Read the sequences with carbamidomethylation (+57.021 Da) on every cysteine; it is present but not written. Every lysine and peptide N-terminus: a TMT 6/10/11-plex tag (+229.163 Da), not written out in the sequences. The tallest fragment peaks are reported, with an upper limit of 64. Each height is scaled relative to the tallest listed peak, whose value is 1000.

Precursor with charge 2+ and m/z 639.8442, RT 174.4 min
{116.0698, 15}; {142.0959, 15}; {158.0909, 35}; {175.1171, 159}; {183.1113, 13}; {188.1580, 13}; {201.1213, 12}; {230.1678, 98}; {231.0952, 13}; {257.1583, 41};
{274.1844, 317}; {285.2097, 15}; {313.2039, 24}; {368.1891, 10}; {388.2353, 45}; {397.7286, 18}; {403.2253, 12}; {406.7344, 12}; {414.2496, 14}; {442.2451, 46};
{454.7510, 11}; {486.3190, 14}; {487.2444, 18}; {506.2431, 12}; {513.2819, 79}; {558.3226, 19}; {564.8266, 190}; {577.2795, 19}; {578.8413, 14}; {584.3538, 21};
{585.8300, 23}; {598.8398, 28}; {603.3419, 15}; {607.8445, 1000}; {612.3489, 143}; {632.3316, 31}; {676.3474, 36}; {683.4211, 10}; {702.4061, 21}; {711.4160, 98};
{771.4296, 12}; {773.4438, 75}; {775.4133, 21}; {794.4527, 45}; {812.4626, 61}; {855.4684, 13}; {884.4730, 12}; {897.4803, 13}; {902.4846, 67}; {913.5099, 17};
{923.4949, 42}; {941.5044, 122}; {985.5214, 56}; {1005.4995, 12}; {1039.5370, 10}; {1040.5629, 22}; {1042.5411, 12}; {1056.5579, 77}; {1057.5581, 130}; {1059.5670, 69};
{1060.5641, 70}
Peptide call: M(+15.99)EAVVTEVR (probable)
PTMs: oxidation on M1; Formula: C51[13C]4H96N13[15N]O18S; Calculated mass: 1277.6852 Da; Precursor error: -8.9 ppm; Explained intensity: 68%; Source protein: Uncharacterized protein (CHLRE_09g392282v5, A0A2K3DE97); Protein positions: 874-882; Taxon: Chlamydomonas reinhardtii; Order not shown by the fragments: none
Marked peaks:
- 607.84: precursor-CH4SO++
- 274.18: y2+
- 175.12: y1+
- 612.35: b4-CH4SO+
- 941.50: b7-CH4SO+
- 711.42: b5-CH4SO+
- 230.17: cleaved tag
- 513.28: b3-CH4SO+
- 773.44: y7+
- 902.48: y8+
- 812.46: b6-CH4SO+
- 442.25: b2-CH4SO+
- 257.16: y2-NH3+
- 676.35: b4+
- 158.09: y1-NH3+
- 702.41: y6+
- 775.41: b5+
- 577.28: b3+
- 487.24: y4-NH3+
- 603.34: y5+
- 403.23: y3+
- 884.47: y8-H2O+
- 1005.50: b7+
- 506.24: b2+

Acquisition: Taxonomy: Chlamydomonas reinhardtii. Flagella proteins separated by SDS-PAGE, in-gel trypsin digestion, TMT 6-plex labelling, high-pH reversed-phase fractionation (8 fractions) or Fe-NTA phosphopeptide enrichment; nanoLC C18 on Q Exactive Plus or Orbitrap Fusion. Recorded for this sample: method: TMT 6-plex, Q Exactive Plus. Peptides were produced with trypsin as the protease. Fragmentation by HCD.